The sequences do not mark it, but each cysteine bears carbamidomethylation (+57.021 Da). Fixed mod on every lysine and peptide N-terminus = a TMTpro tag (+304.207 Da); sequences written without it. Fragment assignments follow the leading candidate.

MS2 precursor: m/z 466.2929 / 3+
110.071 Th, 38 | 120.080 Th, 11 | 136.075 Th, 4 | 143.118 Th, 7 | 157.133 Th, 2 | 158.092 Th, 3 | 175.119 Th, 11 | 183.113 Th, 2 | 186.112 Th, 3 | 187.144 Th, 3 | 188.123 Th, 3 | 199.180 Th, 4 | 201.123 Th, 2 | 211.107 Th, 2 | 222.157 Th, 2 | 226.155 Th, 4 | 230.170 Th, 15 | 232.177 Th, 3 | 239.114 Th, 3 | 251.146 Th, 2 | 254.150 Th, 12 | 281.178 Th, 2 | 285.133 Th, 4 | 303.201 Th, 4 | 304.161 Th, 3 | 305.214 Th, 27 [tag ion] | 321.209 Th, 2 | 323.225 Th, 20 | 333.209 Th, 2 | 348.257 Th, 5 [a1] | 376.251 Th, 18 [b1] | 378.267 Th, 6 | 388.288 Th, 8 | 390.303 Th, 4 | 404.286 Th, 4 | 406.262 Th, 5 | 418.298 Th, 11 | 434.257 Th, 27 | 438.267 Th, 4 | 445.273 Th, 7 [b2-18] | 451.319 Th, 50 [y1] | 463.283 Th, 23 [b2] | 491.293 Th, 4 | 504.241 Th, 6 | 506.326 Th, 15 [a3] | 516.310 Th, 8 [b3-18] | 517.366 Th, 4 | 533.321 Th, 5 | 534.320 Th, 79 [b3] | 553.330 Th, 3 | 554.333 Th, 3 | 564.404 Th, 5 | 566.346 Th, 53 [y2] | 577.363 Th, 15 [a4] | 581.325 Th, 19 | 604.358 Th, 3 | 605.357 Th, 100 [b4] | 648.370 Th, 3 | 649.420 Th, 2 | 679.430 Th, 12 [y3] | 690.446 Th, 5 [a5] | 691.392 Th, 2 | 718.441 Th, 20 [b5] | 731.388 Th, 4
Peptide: ASAALLDK (99%)
Modified residues: only the fixed ones | Elemental formula: C50[13C]14H111N11[15N]4O18 | Theoretical neutral mass: 1395.8583 Da | Intensity explained: 59% | Protein's organism: Mus musculus | Neutral mass: 1395.857 Da | Order not shown by the fragments: none

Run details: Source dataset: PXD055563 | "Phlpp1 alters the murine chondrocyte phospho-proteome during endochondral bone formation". The sample analysed here came from Mus musculus. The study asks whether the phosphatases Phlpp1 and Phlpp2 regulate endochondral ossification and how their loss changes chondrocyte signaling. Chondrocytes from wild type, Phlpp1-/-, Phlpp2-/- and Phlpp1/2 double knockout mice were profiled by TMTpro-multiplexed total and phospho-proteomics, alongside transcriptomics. Sample details: material: chondrocytes; extract: total protein (unenriched); fraction: 09. Digestion: trypsin. The peptides were measured on Orbitrap Fusion Lumos.